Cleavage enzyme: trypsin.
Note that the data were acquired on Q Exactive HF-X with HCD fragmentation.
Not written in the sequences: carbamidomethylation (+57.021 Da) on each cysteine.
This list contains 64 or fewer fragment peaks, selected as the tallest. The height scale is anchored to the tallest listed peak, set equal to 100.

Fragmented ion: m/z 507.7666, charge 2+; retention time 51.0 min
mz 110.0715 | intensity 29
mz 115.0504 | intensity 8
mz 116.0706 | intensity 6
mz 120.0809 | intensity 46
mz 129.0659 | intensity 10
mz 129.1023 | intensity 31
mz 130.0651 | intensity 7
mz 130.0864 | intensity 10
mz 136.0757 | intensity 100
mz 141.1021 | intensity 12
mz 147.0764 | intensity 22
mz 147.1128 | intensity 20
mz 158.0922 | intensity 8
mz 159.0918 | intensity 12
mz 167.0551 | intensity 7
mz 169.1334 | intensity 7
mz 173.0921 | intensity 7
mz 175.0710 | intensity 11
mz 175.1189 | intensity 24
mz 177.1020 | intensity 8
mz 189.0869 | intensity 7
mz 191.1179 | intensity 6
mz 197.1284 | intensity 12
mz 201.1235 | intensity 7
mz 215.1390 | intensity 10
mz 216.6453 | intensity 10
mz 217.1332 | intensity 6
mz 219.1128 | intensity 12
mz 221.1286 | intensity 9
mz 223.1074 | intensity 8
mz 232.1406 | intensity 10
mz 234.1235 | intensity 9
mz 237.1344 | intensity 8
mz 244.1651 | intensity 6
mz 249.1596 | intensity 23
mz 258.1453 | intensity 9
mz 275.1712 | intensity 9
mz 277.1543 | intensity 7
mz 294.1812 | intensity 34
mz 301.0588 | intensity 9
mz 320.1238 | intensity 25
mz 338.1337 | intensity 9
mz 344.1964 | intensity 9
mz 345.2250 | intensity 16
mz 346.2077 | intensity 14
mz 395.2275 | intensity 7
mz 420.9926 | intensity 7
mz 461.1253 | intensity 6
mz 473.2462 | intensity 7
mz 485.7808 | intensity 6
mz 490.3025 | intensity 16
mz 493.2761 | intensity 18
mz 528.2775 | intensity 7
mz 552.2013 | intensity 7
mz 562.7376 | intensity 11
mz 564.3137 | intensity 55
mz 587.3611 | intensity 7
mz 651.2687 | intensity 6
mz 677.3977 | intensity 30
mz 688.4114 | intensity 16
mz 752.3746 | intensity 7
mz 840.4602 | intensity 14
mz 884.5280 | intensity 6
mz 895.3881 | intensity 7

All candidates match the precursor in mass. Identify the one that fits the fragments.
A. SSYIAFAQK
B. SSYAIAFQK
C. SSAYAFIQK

Answer: A (SSYIAFAQK).

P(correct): 99%
Annotation: 136.0757 -> imm(Y); 564.3137 -> y(5)+; 120.0809 -> imm(F); 129.1023 -> y(1)-H2O+; 677.3977 -> y(6)+; 320.1238 -> b(3)-H2O+; 249.1596 -> internal-YI-CO; 147.0764 -> a(2)+; 147.1128 -> y(1)+; 493.2761 -> y(4)+; 840.4602 -> y(7)+; 346.2077 -> y(3)+; 219.1128 -> internal-AF; 175.0710 -> b(2)+; 130.0864 -> y(1)-NH3+; 338.1337 -> b(3)+; 258.1453 -> y(2)-NH3+; 275.1712 -> y(2)+; 277.1543 -> internal-YI; 191.1179 -> internal-AF-CO